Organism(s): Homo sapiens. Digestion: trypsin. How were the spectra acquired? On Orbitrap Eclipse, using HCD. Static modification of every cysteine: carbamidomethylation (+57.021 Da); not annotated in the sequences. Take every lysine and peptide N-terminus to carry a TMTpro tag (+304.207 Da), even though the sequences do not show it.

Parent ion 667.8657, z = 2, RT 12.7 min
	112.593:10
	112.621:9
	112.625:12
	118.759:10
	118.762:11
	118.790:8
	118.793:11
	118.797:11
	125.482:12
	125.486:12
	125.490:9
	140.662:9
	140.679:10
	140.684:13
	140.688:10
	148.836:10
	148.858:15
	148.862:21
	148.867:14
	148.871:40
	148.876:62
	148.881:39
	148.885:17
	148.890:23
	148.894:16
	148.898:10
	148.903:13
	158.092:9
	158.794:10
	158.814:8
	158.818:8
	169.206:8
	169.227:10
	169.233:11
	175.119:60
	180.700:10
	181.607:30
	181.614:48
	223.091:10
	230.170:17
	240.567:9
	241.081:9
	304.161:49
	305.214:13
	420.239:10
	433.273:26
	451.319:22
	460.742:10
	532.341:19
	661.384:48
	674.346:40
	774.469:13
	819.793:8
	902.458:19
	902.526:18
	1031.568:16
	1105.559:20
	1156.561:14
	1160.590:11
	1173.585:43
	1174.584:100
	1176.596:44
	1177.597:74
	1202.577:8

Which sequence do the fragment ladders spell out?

The precursor appears at m/z 667.8657 with charge 2+; its neutral mass is 1333.717 Da.

y series (read from the C-terminus; start 19.018, water plus a proton):
y1 175.119: +156.101 = R
y2 304.161: +129.042 = E
y(n) 674.346: +370.185 = unidentified residues
y(n) 902.458: +228.112 = maybe D + L/I, or E + V, or M + P; order not shown
Step from the final y ion to the whole peptide (MH+): 432.27 = Q with the terminal +304.21

Reading from the N-terminal end, the b series starts at a proton (1.007):
b1 433.273: +432.266 = Q with the terminal +304.21
b2 532.341: +99.068 = V
b3 661.384: +129.043 = E
b4 774.469: +113.085 = L/I
b5 902.526: +128.057 = Q
b6 1031.568: +129.042 = E
Spacing between the final b ion and MH+ minus water: 285.15 = maybe E + R, or V + W; order not shown

It matches QVELQEER, which is 1333.716 Da by calculation. The mass differences alone cannot distinguish L from I.

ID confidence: 99%
Fragment matches: 158.092 [y1-17], 175.119 [y1], 304.161 [y2], 305.214 [tag ion], 433.273 [b1], 532.341 [b2], 661.384 [b3], 674.346 [y5], 774.469 [b4], 902.458 [y7], 902.526 [b5], 1031.568 [b6]